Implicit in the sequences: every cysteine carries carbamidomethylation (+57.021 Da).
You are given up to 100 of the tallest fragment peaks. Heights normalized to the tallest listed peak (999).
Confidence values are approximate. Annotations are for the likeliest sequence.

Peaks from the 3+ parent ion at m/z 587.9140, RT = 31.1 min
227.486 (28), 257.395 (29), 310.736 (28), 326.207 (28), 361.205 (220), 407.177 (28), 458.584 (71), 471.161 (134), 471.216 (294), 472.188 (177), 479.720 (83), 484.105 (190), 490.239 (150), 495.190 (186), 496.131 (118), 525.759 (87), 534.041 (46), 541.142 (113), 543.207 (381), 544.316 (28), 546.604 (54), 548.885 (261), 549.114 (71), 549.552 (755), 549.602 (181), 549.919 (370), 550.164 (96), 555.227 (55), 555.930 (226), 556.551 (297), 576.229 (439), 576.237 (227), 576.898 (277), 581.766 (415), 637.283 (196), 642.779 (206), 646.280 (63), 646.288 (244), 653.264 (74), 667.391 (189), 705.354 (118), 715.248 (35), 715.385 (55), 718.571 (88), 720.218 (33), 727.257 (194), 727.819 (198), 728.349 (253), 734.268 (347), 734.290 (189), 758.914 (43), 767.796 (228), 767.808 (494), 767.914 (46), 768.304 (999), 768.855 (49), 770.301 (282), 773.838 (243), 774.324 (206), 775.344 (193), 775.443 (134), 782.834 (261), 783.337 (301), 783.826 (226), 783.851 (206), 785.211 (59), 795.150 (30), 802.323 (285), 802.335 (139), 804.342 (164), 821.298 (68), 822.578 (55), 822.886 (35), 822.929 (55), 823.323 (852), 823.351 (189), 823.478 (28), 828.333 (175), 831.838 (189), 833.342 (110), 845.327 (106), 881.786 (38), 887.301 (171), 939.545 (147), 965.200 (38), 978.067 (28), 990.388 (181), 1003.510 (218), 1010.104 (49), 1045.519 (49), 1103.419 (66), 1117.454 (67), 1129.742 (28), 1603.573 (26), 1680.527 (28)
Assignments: [(471.161, "b(3)"), (472.188, "b(7)-NH3++"), (479.720, "y(7)++"), (581.766, "y(9)++"), (637.283, "y(10)-H2O++"), (646.288, "y(10)++"), (767.796, "y(11)++"), (802.335, "y(6)"), (823.323, "y(12)-NH3++"), (831.838, "y(12)++")]
Top hit: VQY(ph)EGFRPGMY(ph)VR, probability 0.99
Mods: phosphorylation on Y3 and phosphorylation on Y11 | Elemental formula: C73H110N20O25P2S | Theoretical neutral mass: 1760.7147 Da | Mass error: +3.1 ppm | Backbone bonds with an ion: 6 of 12 | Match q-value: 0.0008 | Protein's organism: Homo sapiens | Measured neutral mass: 1760.720 Da | Stretches of unproven order: G5-F6, P8-R13

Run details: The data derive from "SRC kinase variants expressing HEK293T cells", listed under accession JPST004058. Derived from Homo sapiens. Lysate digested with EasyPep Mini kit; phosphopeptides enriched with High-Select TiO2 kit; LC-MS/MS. Sample details: strain: HEK293T; material: cell lysate; extract: TiO2 phosphopeptide enrichment. The protease used was trypsin.